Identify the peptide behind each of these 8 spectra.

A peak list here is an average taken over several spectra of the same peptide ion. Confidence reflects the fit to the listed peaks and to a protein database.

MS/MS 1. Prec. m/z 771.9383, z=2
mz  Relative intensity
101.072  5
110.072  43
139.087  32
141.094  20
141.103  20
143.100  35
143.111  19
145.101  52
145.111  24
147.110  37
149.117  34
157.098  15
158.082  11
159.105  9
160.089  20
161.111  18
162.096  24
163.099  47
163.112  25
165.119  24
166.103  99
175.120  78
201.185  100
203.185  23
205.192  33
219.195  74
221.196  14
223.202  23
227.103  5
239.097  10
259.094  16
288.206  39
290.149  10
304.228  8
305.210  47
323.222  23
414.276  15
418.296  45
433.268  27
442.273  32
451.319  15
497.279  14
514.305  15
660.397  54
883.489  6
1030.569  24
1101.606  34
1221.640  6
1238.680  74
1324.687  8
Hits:
#1 [iTRAQ8plex]-HAFQQLPELR	high
Assignments:
m/z 101.072: Imm-Q
m/z 110.072: Imm-H
m/z 175.120: y1
m/z 288.206: y2
m/z 305.210: tag ion
m/z 414.276: a1
m/z 442.273: b1
m/z 497.279: y4-NH3
m/z 514.305: y4
m/z 660.397: b3
m/z 883.489: y7
m/z 1030.569: y8
m/z 1101.606: y9
m/z 1238.680: b8-NH3

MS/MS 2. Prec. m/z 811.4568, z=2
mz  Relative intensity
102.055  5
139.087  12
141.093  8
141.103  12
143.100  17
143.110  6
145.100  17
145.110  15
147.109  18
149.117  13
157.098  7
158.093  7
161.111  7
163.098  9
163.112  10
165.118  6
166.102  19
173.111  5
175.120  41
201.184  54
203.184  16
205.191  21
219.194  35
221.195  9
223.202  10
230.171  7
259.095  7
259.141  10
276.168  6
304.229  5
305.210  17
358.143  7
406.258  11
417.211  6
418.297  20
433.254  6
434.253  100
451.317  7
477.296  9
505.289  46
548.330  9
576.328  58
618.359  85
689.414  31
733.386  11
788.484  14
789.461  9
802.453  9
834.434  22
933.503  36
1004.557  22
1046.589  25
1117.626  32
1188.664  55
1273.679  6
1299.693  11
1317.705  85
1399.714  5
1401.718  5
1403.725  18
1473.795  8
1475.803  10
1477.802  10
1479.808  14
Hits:
#1 [iTRAQ8plex]-EAAIVTDIAGTTR	high
Assignments:
m/z 102.055: Imm-E
m/z 158.093: y1-NH3
m/z 175.120: y1
m/z 259.141: y2-NH3
m/z 276.168: y2
m/z 305.210: tag ion
m/z 406.258: a1
m/z 417.211: y4-NH3
m/z 434.253: b1
m/z 477.296: a2
m/z 505.289: b2
m/z 548.330: a3
m/z 576.328: b3
m/z 618.359: y6
m/z 689.414: b4
m/z 733.386: y7
m/z 788.484: b5
m/z 802.453: prec-H2O^2
m/z 834.434: y8
m/z 933.503: y9
m/z 1004.557: b7
m/z 1046.589: y10

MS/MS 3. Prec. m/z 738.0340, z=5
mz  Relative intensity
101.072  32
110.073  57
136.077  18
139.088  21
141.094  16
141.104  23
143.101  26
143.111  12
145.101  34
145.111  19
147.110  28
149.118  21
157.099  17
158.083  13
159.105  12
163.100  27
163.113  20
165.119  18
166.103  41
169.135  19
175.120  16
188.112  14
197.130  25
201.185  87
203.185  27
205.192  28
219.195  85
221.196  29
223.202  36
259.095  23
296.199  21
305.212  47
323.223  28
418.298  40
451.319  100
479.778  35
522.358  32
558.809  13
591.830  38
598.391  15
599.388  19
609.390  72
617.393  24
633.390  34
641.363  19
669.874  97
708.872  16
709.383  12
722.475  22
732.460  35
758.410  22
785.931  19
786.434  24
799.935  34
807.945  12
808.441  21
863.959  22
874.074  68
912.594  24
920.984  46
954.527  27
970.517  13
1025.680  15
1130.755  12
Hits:
#1 [iTRAQ8plex]-ISQVPTHDVGPYQNVPSK[iTRAQ8plex]PVVILSAK[iTRAQ8plex]	high
Assignments:
m/z 101.072: Imm-Q
m/z 110.073: Imm-H
m/z 136.077: Imm-Y
m/z 157.099: int(VG)
m/z 169.135: int(VP-CO)
m/z 197.130: int(VP)
m/z 296.199: int(PVV)
m/z 305.212: tag ion
m/z 418.298: b1
m/z 451.319: y1
m/z 522.358: y2
m/z 591.830: b8^2
m/z 599.388: int(PSK[iTRAQ8plex]-H2O)
m/z 609.390: y3
m/z 617.393: int(PSK[iTRAQ8plex])
m/z 633.390: b3
m/z 641.363: b9^2
m/z 669.874: b10^2
m/z 722.475: y4
m/z 732.460: b4
m/z 799.935: b12^2
m/z 863.959: b13^2
m/z 874.074: y11^2
m/z 912.594: int(PSK[iTRAQ8plex]PVV)
m/z 920.984: b14^2
m/z 970.517: b15^2
m/z 1130.755: y8

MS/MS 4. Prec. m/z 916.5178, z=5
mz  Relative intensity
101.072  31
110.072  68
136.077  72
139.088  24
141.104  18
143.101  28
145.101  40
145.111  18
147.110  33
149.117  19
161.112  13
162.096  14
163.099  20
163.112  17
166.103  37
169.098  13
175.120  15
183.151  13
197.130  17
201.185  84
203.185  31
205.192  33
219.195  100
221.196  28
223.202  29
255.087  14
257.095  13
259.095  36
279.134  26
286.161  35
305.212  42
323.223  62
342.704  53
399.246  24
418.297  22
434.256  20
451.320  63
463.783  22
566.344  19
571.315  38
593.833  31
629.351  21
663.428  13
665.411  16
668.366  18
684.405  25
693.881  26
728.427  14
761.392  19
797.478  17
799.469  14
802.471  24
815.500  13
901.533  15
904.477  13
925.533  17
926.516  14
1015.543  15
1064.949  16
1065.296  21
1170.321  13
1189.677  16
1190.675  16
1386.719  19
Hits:
#1 [iTRAQ8plex]-EHLIQFGGAEPVEGK[iTRAQ8plex]PIAVYGAGTGLGVAHLVHVDK[iTRAQ8plex]	fairly high
Assignments:
m/z 101.072: Imm-Q
m/z 110.072: Imm-H
m/z 136.077: Imm-Y
m/z 286.161: b2^2
m/z 305.212: tag ion
m/z 342.704: b3^2
m/z 399.246: b4^2
m/z 434.256: b1
m/z 451.320: y1
m/z 566.344: y2
m/z 571.315: b2
m/z 593.833: b8^2
m/z 629.351: b9^2
m/z 665.411: y3
m/z 684.405: b3
m/z 693.881: b10^2
m/z 797.478: b4
m/z 802.471: y4
m/z 815.500: int(PVEGK[iTRAQ8plex])
m/z 901.533: y5
m/z 925.533: b5
m/z 1064.949: y26^3
m/z 1065.296: y26^3 13C
m/z 1189.677: y21^2
m/z 1386.719: b10

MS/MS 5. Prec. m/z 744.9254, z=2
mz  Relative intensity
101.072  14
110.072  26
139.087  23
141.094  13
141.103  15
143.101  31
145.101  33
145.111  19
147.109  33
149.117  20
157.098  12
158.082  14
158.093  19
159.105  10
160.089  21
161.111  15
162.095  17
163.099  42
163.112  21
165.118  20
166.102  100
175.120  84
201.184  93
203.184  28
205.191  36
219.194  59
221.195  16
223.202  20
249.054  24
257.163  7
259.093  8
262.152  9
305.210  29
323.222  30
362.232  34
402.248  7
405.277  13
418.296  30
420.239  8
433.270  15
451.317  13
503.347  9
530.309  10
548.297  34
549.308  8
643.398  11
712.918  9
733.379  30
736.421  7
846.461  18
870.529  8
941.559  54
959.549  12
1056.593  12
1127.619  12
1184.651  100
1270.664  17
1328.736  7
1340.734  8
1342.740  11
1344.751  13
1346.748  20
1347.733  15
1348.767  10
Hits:
#1 [iTRAQ8plex]-GADANILQQVR	high
Assignments:
m/z 101.072: Imm-Q
m/z 158.093: y1-NH3
m/z 175.120: y1
m/z 257.163: y2-NH3
m/z 305.210: tag ion
m/z 362.232: b1
m/z 402.248: y3
m/z 405.277: a2
m/z 433.270: b2
m/z 530.309: y4
m/z 548.297: b3
m/z 549.308: b3 13C
m/z 643.398: y5
m/z 733.379: b5
m/z 736.421: prec-NH3^2
m/z 846.461: b6
m/z 870.529: y7
m/z 941.559: y8
m/z 959.549: b7
m/z 1056.593: y9
m/z 1127.619: y10

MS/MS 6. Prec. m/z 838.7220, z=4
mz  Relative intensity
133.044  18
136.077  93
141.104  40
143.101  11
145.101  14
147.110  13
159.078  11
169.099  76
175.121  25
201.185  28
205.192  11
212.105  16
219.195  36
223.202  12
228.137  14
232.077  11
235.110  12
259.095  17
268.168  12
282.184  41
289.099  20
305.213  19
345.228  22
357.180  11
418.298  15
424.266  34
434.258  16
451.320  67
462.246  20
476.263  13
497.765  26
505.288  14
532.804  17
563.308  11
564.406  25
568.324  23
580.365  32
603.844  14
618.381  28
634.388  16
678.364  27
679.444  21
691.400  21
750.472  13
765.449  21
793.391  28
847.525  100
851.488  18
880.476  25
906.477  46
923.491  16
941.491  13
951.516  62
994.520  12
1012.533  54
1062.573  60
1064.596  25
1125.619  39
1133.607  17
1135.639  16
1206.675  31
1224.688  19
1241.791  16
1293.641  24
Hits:
#1 [iTRAQ8plex]-EALFN[Deamidated]AIAAYASNIENLPALLPAVEK[iTRAQ8plex]	high
Assignments:
m/z 136.077: Imm-Y
m/z 268.168: int(PAV)
m/z 282.184: int(LPA)
m/z 305.213: tag ion
m/z 357.180: int(NIE)
m/z 424.266: y5^2
m/z 434.258: b1
m/z 451.320: y1
m/z 580.365: y2
m/z 618.381: b3
m/z 750.472: y4
m/z 765.449: b4
m/z 847.525: y5
m/z 880.476: b5
m/z 951.516: b6
m/z 1064.596: b7
m/z 1135.639: b8
m/z 1206.675: b9
m/z 1241.791: y9

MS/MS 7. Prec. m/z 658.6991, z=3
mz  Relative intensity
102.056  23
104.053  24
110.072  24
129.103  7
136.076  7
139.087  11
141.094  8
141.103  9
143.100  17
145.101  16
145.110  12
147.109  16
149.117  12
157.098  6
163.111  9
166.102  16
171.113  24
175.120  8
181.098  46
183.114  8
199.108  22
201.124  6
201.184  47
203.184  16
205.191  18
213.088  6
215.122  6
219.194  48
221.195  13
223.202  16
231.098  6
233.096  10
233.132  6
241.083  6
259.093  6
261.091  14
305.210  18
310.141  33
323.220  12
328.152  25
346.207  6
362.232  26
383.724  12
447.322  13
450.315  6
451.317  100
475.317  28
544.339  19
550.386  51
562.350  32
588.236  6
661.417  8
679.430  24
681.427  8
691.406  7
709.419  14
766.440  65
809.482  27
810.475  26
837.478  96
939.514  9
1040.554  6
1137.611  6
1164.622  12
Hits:
#1 [iTRAQ8plex]-GLSFGAPTEMEVK[iTRAQ8plex]	high
Assignments:
m/z 102.056: Imm-E
m/z 104.053: Imm-M
m/z 171.113: int(PT-CO)
m/z 181.098: int(PT-H2O)
m/z 183.114: int(LS-H2O)
m/z 199.108: int(PT)
m/z 201.124: int(LS)
m/z 213.088: int(TE-H2O)
m/z 231.098: int(TE)
m/z 233.096: int(EM-CO)
m/z 261.091: int(EM)
m/z 305.210: tag ion
m/z 310.141: int(PTE-H2O)
m/z 328.152: int(PTE)
m/z 362.232: b1
m/z 447.322: a2
m/z 451.317: y1
m/z 475.317: b2
m/z 544.339: b3-H2O
m/z 550.386: y2
m/z 562.350: b3
m/z 588.236: int(PTEME)
m/z 661.417: y3-H2O
m/z 679.430: y3
m/z 681.427: a4
m/z 691.406: b4-H2O
m/z 709.419: b4
m/z 766.440: b5
m/z 809.482: a6
m/z 810.475: y4
m/z 837.478: b6
m/z 939.514: y5
m/z 1040.554: y6
m/z 1137.611: y7
m/z 1164.622: b9

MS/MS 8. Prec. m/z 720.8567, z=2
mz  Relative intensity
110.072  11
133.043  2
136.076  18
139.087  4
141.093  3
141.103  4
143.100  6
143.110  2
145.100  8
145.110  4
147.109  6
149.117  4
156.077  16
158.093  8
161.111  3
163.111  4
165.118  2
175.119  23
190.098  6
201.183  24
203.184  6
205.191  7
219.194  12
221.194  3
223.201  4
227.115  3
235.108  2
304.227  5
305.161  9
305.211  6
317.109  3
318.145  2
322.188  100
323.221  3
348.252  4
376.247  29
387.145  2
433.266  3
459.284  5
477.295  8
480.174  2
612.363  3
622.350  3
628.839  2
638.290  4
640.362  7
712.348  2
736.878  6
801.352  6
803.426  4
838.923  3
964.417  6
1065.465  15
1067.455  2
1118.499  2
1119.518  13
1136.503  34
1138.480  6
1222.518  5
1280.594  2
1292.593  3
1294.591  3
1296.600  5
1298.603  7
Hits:
#1 [iTRAQ8plex]-ATYYSNDFR	high
Assignments:
m/z 136.076: Imm-Y
m/z 158.093: y1-NH3
m/z 175.119: y1
m/z 305.161: y2-NH3
m/z 305.211: tag ion
m/z 317.109: int(SND)
m/z 322.188: y2
m/z 348.252: a1
m/z 376.247: b1
m/z 459.284: b2-H2O
m/z 477.295: b2
m/z 480.174: int(YSND)
m/z 612.363: a3
m/z 622.350: b3-H2O
m/z 638.290: y5
m/z 640.362: b3
m/z 712.348: prec-NH3^2
m/z 801.352: y6
m/z 803.426: b4
m/z 964.417: y7
m/z 1065.465: y8
m/z 1119.518: b7

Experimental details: The sample originates from Escherichia coli. Note that fragmentation was by HCD.